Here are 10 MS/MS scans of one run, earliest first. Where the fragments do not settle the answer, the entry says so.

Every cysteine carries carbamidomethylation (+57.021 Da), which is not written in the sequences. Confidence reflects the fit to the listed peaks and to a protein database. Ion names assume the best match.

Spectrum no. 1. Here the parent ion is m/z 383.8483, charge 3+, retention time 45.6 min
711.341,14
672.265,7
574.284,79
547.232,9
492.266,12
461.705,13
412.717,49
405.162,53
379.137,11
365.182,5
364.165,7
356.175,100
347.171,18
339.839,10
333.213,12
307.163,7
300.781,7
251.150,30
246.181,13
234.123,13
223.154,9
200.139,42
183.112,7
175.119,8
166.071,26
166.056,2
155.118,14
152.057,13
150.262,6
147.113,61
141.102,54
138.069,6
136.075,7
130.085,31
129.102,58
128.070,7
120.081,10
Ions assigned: 356.175: y7-H3PO4 2+ | 574.284: y6-H3PO4 | 147.113: y1 | 129.102: y1-H2O | 405.162: y7 2+ | 412.717: y8-H3PO4 2+ | 200.139: a2 | 130.085: y1-NH3 | 251.150: int IH | 711.341: y7-H3PO4 | 246.181: y2 | 461.705: y8 2+ | 333.213: y3 | 223.154: int IH-CO | 672.265: y6
Ranking: {"NIIHGS(ph)DSVK": "firm"}
Mass error: +0.3 ppm; Order not shown by the fragments: N1-I2, G5-D7

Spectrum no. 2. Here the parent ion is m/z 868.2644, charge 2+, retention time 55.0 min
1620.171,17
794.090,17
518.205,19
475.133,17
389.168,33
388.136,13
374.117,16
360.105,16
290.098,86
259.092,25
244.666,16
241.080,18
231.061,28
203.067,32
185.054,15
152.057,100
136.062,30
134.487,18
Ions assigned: 290.098: y3-H3PO4 | 389.168: y4-H3PO4 | 203.067: a2 | 231.061: b2 | 259.092: int EE | 518.205: y5-H3PO4 | 241.080: int EE-H2O | 475.133: b4 | 360.105: b3 | 374.117: int EDE | 388.136: int EEE
Ranking: {"DDEDEEEEEEVSDS(ph)": "tentative", "DDEDEEEEEEVS(ph)DS": "speculative"}
Localization is not certain.

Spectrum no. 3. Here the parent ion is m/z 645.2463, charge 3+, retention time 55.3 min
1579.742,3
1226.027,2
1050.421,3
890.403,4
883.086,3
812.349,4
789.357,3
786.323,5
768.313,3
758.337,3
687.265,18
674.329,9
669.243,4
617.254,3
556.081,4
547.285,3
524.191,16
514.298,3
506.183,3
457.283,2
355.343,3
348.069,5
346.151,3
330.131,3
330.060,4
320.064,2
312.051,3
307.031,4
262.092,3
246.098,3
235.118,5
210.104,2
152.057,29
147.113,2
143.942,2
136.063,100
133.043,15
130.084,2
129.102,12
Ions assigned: 524.191: b4 | 133.043: imm(C(cam)) | 129.102: y1-H2O | 674.329: y6-H3PO4 | 235.118: b2 | 786.323: b6 | 890.403: y8-H3PO4 | 669.243: b5-H2O | 789.357: y7-H3PO4 | 506.183: b4-H2O | 768.313: b6-H2O | 346.151: b3-H2O | 514.298: y5-H3PO4 | 147.113: y1 | 130.084: y1-NH3
Ranking: {"HPECYVCTDCGT(ph)NLK": "firm"}
Mass error: -1.8 ppm; Order not shown by the fragments: H1-P2, E3-C4, Y5-V6, C7-L14

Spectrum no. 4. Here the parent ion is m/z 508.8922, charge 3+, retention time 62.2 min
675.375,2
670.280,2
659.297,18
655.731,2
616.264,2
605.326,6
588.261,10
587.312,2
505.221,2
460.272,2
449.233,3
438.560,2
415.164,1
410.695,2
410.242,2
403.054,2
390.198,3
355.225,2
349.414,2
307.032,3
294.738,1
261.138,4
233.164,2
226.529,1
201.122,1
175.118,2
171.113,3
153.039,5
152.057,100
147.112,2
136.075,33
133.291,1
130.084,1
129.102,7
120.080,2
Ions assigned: 136.075: imm(Y) | 659.297: y6-H3PO4 | 588.261: y5-H3PO4 | 129.102: y1-H2O | 605.326: b5 | 390.198: y3 | 587.312: b5-H2O | 120.080: imm(F) | 616.264: b10-H2O 2+ | 505.221: y4 | 147.112: y1
Ranking: {"KFLESYAT(ph)DNEK": "good"}
Mass error: +0.2 ppm; Order not shown by the fragments: K1-S5, Y6-T8, N10-E11

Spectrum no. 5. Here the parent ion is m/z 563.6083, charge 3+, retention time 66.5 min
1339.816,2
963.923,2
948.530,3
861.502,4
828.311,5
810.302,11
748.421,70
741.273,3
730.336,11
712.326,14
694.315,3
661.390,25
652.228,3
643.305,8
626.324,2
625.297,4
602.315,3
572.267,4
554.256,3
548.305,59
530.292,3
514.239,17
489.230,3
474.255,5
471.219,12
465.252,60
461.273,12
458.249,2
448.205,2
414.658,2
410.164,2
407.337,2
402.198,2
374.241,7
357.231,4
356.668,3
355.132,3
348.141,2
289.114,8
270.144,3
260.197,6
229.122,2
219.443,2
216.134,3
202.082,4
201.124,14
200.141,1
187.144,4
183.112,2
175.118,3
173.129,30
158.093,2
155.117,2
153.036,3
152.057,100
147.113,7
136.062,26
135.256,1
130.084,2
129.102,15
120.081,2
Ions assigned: 748.421: y7 | 548.305: y5 | 173.129: int SI-CO | 661.390: y6 | 129.102: y1-H2O | 201.124: int SI | 461.273: y4 | 471.219: b5-H3PO4 | 810.302: b8-H2O | 730.336: b8-H3PO4 | 289.114: int SSN | 643.305: b7-H3PO4 | 374.241: y3 | 147.113: y1 | 260.197: y2 | 828.311: b8 | 572.267: b6-H3PO4 | 202.082: int SN | 861.502: y8 | 741.273: b7 | 652.228: b6-H2O | 216.134: b2 | 530.292: y5-H2O | 948.530: y9 | 355.132: a3 | 130.084: y1-NH3 | 402.198: int LSSN | 183.112: int SI-H2O | 414.658: b8 2+
Ranking: {"SKS(ph)DATASISLSSNLK": "fair", "SKSDAT(ph)ASISLSSNLK": "speculative"}
Localization is not certain.

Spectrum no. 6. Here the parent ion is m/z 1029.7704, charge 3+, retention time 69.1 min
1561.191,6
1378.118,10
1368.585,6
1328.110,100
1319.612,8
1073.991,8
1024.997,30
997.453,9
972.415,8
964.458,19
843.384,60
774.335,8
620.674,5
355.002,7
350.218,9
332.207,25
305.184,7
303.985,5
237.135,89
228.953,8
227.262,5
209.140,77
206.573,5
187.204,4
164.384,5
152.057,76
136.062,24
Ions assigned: 237.135: b2 | 209.140: a2 | 843.384: y8-H3PO4 | 1024.997: b18-H3PO4 2+ | 332.207: b3-H2O | 350.218: b3 | 972.415: y9-H3PO4 | 1073.991: b18 2+ | 305.184: y3
Ranking: {"HVIADQEVMETNRVES(ph)VEPS(ph)ENEASK": "tentative", "HVIADQEVMET(ph)NRVESVEPS(ph)ENEASK": "speculative", "HVIADQEVMETNRVES(ph)VEPSENEAS(ph)K": "speculative"}
Localization is not certain.

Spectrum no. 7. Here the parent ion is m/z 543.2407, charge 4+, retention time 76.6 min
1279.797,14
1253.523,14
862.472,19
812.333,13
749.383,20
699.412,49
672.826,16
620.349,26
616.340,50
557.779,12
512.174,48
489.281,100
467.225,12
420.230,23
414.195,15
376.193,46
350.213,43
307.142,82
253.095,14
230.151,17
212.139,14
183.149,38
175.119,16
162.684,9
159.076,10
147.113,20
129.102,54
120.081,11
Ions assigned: 307.142: y2 | 129.102: y1-H2O | 512.174: b4 | 620.349: y5 | 420.230: y3 | 147.113: y1 | 749.383: y6 | 862.472: y7 | 230.151: b2 | 672.826: y11 2+ | 414.195: b4-H3PO4 | 212.139: b2-H2O | 467.225: int HLES | 557.779: y9 2+
Ranking: {"KTS(ph)DANETEDHLESLICK": "good", "KT(ph)SDANETEDHLESLICK": "speculative"}
Localization is not certain.
Mass error: +1.8 ppm; Order not shown by the fragments: K1-T2, S3-D4, A5-E7, T8-E9, D10-H11, S14-L15

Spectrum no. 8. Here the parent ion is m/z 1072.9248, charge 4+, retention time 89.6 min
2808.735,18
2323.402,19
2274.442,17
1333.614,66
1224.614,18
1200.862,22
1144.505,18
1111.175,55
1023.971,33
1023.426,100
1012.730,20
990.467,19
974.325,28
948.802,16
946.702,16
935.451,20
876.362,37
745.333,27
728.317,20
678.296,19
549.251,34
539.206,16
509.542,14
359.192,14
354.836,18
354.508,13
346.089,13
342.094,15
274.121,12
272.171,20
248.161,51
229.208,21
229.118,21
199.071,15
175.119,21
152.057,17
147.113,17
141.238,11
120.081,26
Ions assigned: 1023.426: y9-H3PO4 | 248.161: y2 | 876.362: y8-H3PO4 | 549.251: y5 | 974.325: y8 | 745.333: b7 | 120.081: imm(F) | 229.118: b2 | 728.317: b7-NH3 | 678.296: y6 | 147.113: y1 | 359.192: y3-H2O | 346.089: int DDD
Ranking: {"VESSENVPS(ph)PTHPPVVINAADDDEDDDDQFS(ph)EEGDETK": "tentative", "VESSENVPSPT(ph)HPPVVINAADDDEDDDDQFS(ph)EEGDETK": "speculative"}
Localization is not certain.

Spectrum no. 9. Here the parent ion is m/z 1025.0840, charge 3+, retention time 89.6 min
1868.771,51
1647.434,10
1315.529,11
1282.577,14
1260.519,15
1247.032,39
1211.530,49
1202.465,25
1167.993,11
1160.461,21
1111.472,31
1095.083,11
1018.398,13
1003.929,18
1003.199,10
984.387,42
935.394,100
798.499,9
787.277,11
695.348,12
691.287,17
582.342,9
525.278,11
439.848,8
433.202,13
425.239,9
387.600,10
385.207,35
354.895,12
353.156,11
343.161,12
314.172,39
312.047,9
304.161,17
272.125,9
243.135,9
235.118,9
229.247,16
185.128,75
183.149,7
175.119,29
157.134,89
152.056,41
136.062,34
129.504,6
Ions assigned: 157.134: a2 | 185.128: b2 | 984.387: y16-H3PO4 2+ | 314.172: b3 | 385.207: b4 | 175.119: y1 | 1160.461: y19-H3PO4 2+ | 691.287: y5 | 304.161: y2 | 1260.519: y21-H3PO4 2+ | 1018.398: y8-H3PO4 | 433.202: y3 | 787.277: y12-H3PO4 2+ | 353.156: int SQH | 272.125: int EAA | 235.118: int HP | 243.135: int LE
Ranking: {"ALEAASLSQHPPSLCIS(ph)DS(ph)EEEEEER": "good"}
Mass error: -0.2 ppm; Order not shown by the fragments: A1-L2, A5-E21

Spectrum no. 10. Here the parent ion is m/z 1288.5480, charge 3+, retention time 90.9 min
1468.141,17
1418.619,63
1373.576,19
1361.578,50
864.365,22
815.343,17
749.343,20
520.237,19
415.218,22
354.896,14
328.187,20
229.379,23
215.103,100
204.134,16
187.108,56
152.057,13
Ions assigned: 215.103: b2 | 187.108: a2 | 1361.578: y26-H3PO4 2+ | 415.218: b4 | 864.365: y8 | 749.343: y7 | 328.187: b3 | 520.237: y5 | 815.343: b8-NH3 | 204.134: y2
Ranking: {"DVISNTSDVIGTCEAADVAQKVDEDS(ph)AEDTQSNDGK": "tentative", "DVISNTSDVIGT(ph)CEAADVAQKVDEDSAEDTQSNDGK": "speculative"}
Localization is not certain.

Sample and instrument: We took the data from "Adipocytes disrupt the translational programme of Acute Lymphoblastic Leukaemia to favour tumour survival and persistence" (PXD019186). The sample originates from Homo sapiens. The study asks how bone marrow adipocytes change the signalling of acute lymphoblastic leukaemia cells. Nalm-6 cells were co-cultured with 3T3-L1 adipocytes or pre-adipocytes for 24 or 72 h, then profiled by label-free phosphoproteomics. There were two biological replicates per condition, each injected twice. Recorded for this sample: strain: Nalm-6; material: leukaemia cells isolated from co-culture; health: acute lymphoblastic leukaemia; medium: RPMI 1640 with 10% FBS; extract: phosphopeptides (TiO2 enrichment). Enzyme: trypsin. Tandem mass spectra were obtained on Q Exactive.